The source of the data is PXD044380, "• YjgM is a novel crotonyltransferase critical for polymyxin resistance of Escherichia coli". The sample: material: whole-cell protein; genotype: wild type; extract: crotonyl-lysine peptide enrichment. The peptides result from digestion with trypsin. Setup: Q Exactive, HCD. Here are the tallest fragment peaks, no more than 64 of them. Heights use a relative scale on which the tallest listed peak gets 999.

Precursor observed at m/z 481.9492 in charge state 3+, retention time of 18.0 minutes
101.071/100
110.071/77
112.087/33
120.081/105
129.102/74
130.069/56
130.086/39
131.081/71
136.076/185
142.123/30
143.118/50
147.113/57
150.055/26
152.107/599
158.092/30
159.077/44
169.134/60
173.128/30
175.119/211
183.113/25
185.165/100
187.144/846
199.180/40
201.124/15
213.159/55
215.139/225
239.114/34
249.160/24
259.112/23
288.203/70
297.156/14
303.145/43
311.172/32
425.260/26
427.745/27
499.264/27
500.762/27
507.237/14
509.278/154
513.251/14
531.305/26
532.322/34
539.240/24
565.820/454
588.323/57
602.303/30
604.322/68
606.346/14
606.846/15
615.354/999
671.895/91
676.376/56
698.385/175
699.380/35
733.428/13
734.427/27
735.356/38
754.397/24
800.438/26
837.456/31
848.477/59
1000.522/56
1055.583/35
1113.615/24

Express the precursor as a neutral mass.
Applying (m/z − 1.00728) × 3 yields 1442.826 Da.

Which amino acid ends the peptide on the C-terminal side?
Residue: arginine (R).

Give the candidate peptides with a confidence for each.
1) TLVLYRPTK[+68.0262]ER | 0.99

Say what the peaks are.
- 615.35: y9++
- 187.14: a2
- 565.82: y8++
- 215.14: b2
- 175.12: y1
- 136.08: imm Y
- 698.39: y5
- 509.28: y7++
- 185.17: int(LV-CO)
- 671.90: y10++
- 1000.52: y7-NH3
- 213.16: int(LV)
- 532.32: int(VLYR)
- 112.09: imm R-NH3
- 837.46: y6-NH3
- 158.09: y1-NH3
- 427.75: y6++
- 500.76: y7-NH3++
- 1113.62: y8-NH3
- 606.85: y9-NH3++
- 606.35: y9-H2O++

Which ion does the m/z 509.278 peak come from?
m/z 509.278 is assigned as y7++, that is, the last 7 residues (YRPTKER), charge 2+.

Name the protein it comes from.
RNA-binding protein YhbY (yhbY, P0AGK6), residues 81 to 91.

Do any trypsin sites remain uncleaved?
Zero.